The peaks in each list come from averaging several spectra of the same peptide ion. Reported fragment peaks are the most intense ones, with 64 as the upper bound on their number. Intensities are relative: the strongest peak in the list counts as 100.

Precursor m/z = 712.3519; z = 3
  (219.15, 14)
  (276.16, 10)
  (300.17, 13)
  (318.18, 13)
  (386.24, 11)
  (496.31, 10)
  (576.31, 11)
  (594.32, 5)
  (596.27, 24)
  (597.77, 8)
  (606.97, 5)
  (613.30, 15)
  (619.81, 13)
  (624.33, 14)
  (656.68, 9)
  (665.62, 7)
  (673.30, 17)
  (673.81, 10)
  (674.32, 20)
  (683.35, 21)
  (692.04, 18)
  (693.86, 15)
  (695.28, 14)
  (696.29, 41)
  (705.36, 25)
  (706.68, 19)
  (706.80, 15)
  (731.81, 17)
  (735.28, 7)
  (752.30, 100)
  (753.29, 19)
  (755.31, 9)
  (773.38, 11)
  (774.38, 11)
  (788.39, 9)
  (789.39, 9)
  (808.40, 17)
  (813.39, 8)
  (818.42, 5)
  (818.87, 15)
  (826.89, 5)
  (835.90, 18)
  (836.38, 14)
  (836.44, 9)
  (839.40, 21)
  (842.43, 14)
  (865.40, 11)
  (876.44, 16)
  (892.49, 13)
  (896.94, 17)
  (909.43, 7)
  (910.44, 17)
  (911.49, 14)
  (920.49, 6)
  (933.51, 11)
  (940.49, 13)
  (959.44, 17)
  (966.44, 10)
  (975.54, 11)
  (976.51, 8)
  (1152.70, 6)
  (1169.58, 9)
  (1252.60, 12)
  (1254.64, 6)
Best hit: GLFFPLDPGPGATIGGMC[+57.0215]ATR (prob. 90%)
PTMs: carbamidomethylation on C18; Formula: C95H147N25O27S2; Matched intensity: 34%; Bond coverage: 9 of 20; Residues whose order the peaks leave open: G1-F3, P5-D7, P8-G9, P10-A12, G16-A19, T20-R21
Peak assignments: 276.16 is y2, 695.28 is y6, 752.30 is y7, 865.40 is y8, 966.44 is y9, 596.27 is y12^2+, 673.30 is y14^2+, 835.90 is y17^2+, 909.43 is y18^2+, 318.18 is b3, 1169.58 is b12, 735.28 is y7-NH3, 826.89 is y17-H2O^2+, 300.17 is b3-H2O, 1252.60 is b13-H2O, 706.68 is precursor-NH3^3+, 673.81 is y14^2+ isotope, 836.38 is y17^2+ isotope

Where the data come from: Species: Zea mays. Ions fragmented via CID.